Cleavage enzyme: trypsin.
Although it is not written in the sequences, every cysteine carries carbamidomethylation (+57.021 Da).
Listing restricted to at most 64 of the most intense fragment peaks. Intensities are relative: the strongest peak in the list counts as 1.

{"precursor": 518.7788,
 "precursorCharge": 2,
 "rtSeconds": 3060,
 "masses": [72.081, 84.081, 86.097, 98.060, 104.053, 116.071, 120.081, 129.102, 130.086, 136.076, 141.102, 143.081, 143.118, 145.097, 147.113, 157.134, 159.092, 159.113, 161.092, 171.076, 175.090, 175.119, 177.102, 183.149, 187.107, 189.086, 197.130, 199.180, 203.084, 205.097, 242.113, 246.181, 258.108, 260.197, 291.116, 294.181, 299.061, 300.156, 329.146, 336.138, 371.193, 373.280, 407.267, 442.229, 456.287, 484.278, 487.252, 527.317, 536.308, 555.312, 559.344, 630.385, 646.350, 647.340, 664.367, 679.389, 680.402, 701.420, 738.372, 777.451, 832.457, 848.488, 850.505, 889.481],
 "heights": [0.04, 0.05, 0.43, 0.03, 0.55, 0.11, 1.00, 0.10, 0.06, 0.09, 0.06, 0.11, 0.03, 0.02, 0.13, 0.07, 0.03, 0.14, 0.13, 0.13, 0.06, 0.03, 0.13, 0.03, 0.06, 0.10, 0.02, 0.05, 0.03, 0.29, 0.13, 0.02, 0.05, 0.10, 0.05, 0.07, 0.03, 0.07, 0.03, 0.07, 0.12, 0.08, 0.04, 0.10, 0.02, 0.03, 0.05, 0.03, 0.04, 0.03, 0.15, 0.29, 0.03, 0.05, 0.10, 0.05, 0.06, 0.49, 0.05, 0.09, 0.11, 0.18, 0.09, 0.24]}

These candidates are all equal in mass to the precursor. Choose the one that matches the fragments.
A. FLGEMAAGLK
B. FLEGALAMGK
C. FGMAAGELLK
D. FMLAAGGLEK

Answer C: FGMAAGELLK.

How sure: very strong
Peaks accounted for:
m/z 147.11: y1
m/z 260.20: y2
m/z 373.28: y3
m/z 559.34: y5
m/z 630.39: y6
m/z 701.42: y7
m/z 832.46: y8
m/z 889.48: y9
m/z 205.10: b2
m/z 336.14: b3
m/z 129.10: y1-H2O
m/z 130.09: y1-NH3
m/z 177.10: a2
m/z 143.08: internal AA
m/z 175.09: internal MA-CO
m/z 203.08: internal MA
m/z 258.11: internal AGE
m/z 300.16: internal GEL
m/z 329.15: internal AAGE
m/z 371.19: internal AGEL
m/z 84.08: Imm-K-NH3
m/z 86.10: Imm-L/I
m/z 104.05: Imm-M
m/z 120.08: Imm-F